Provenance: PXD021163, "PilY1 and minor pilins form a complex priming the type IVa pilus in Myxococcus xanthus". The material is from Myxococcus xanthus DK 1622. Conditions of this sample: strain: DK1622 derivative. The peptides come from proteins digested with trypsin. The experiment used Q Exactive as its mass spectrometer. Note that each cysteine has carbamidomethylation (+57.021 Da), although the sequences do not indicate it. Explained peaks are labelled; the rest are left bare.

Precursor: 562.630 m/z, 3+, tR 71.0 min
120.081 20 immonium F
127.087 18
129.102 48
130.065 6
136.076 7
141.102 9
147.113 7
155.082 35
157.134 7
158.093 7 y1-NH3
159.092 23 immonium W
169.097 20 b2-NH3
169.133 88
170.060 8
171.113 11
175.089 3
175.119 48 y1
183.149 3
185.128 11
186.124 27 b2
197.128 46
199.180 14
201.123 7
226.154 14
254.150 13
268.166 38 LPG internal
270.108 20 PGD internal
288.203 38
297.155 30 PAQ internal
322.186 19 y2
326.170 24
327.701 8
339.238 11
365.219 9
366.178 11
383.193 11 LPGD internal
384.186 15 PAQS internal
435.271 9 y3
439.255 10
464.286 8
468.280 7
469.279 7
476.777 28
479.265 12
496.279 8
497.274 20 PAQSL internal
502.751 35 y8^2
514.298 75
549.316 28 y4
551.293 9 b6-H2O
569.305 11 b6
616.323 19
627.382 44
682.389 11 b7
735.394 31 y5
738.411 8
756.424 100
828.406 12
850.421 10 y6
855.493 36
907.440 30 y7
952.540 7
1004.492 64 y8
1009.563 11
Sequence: GKPAQSLPGDWNIFR [high]
Modified residues: none
Chemical formula: C77H116N22O21
Calculated monoisotopic mass: 1684.8685 Da
Share of listed intensity explained: 39%
Bonds covered: 10 of 14
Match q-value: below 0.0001
Source protein: Tryptophan halogenase (MXAN_1285, Q1DCT1)
Organism: Myxococcus xanthus
Observed mass: 1684.868 Da
Order taken from the database: G1-K2, P3-S6